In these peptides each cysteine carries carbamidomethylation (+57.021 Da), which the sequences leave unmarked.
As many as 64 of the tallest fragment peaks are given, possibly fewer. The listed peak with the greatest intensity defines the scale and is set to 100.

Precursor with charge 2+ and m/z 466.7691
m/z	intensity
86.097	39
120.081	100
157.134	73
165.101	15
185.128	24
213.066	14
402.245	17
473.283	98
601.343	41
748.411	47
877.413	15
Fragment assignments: 402.245 = y3 +INR, 473.283 = y4 +A, 601.343 = y5 +Q, 748.411 = y6 +F, 185.128 = b2 +AL, 157.134 = a2, 86.097 = immonium L/I, 120.081 = immonium F
Ranked matches:
* ALFQAINR - very strong
PTMs: none | Mass error: -0.3 ppm | Bonds covered: 4 of 7 | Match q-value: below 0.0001 | Precursor neutral mass: 931.524 Da | Residues whose order the peaks leave open: A1-L2, I6-R8

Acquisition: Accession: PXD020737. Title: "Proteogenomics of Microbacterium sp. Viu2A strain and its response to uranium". The biological source of the sample is Microbacterium sp. Sample details: strain: Viu2A. Protease: trypsin. The instrument used was Q Exactive HF.